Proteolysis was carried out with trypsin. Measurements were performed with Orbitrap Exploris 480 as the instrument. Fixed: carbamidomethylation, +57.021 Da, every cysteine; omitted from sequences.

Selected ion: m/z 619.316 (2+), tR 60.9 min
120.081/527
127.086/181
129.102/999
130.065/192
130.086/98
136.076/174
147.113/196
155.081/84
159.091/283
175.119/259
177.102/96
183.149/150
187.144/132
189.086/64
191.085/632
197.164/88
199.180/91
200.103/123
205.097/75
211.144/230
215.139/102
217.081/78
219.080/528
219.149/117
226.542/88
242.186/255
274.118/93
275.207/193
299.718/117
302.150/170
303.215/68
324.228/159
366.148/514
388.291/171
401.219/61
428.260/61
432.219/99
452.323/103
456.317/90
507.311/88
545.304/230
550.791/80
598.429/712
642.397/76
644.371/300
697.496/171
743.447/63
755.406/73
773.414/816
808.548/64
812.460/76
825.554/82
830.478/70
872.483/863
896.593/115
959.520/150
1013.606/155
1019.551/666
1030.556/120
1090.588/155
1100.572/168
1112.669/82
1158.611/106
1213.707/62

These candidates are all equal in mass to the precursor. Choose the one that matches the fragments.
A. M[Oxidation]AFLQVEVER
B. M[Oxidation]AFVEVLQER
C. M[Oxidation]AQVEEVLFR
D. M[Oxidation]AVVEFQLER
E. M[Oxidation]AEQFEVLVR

Which one? B, M[Oxidation]AFVEVLQER. Ion types: b and y; matched: 6 for A, 10 for B, 4 for C, 5 for D and 4 for E.

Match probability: 99%
Matched peaks:
y1+	175.119
y3+	432.219
y4+	545.304
y5+	644.371
y6+	773.414
y7+	872.483
y8+	1019.551
y9+	1090.588
b2+	219.080
b3+	366.148
y6-H2O+	755.406
b2-CH4SO+	155.081
b3-CH4SO+	302.150
b4-CH4SO+	401.219
a2+	191.085
Imm-F	120.081
Probably co-isolated: KITIWTSEAQVPILKK (3+, m/z 619.04): y1+ 147.113, b2+ 242.186, y2+ 275.207, y3+ 388.291, b4+ 456.317, y5+ 598.429, b5+ 642.397, y6+ 697.496, b6+ 743.447, y7+ 825.554, b7+ 830.478, y8+ 896.593, b8+ 959.520, b9+ 1030.556, y10+ 1112.669, b10+ 1158.611, y11+ 1213.707